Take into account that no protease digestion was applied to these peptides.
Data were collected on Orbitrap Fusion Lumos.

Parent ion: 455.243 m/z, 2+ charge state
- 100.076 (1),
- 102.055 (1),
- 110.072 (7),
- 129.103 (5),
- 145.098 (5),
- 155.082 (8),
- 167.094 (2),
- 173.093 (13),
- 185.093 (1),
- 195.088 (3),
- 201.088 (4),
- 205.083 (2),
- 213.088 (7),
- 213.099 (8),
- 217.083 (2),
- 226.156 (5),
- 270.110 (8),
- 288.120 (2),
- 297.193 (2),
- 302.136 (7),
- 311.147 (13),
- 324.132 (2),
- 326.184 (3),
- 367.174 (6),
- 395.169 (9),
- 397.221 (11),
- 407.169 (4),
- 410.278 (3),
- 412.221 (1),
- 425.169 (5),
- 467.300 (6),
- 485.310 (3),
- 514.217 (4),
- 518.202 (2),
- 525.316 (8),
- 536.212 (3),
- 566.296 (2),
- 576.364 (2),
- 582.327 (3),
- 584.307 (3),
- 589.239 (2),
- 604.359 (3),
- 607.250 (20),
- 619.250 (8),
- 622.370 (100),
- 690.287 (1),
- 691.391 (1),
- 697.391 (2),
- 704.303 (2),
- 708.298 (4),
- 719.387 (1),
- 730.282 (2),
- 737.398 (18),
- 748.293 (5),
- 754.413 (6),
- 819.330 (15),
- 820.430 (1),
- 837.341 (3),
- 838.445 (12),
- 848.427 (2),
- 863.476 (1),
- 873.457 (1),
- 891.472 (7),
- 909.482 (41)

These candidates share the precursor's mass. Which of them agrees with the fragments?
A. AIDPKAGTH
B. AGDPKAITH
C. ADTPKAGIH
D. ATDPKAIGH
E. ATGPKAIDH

D, ATDPKAIGH. Count of matched b and y ions: 2 for A, 2 for B, 8 for C, 12 for D and 4 for E.

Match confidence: 99%
Marked peaks:
213.099	y2
326.184	y3
397.221	y4
525.316	y5
622.370	y6
737.398	y7
838.445	y8
173.093	b2
288.120	b3
584.307	b6
697.391	b7
754.413	b8
195.088	y2-H2O
719.387	y7-H2O
820.430	y8-H2O
155.082	b2-H2O
270.110	b3-H2O
566.296	b6-H2O
145.098	a2
909.482	parent
185.093	int(DP-CO)
213.088	int(DP)
217.083	int(TD)
226.156	int(PK)
297.193	int(PKA)
410.278	int(PKAI)
412.221	int(DPKA)
467.300	int(PKAIG)
110.072	H immonium
Likely interfering peptide: AEGHPDPDA [z=2] - b2 201.088, y2 205.083, y3 302.136, b4 395.169, y5 514.217, b6 607.250, b7 704.303, y7 708.298, b8 819.330, y8 837.341